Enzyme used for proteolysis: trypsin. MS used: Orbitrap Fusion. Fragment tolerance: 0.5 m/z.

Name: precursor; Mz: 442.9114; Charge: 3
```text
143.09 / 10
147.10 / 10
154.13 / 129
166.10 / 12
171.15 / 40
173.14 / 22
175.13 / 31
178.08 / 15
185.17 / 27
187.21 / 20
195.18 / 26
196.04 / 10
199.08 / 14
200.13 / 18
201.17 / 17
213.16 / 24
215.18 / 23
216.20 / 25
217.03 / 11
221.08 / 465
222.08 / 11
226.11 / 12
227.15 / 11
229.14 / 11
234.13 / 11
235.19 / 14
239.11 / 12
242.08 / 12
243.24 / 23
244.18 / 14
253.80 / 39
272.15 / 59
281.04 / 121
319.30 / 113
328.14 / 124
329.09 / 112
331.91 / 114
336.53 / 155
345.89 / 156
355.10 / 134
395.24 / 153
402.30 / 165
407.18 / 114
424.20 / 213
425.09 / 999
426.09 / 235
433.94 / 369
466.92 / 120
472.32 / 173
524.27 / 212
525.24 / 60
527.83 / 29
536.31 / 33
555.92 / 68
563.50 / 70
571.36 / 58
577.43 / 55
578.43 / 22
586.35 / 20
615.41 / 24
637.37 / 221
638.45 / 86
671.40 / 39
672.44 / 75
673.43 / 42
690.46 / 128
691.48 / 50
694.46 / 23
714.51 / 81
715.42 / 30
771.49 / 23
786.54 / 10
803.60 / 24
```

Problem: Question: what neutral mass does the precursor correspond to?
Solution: 1325.712 Da. Working: subtract the proton mass 1.00728 from the m/z, then multiply by 3.

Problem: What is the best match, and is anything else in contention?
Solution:
1. SLHDAIM[Oxidation]IVK[Formyl]R: probable

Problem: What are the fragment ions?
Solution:
637.37 → b_6
524.27 → b_5
402.30 → y_6 2+
345.89 → y_5 2+
690.46 → y_5
319.30 → b_6 2+
638.45 → b_6 iso1
525.24 → b_5 iso1
691.48 → y_5 iso1
175.13 → y_1
803.60 → y_6
173.14 → a_2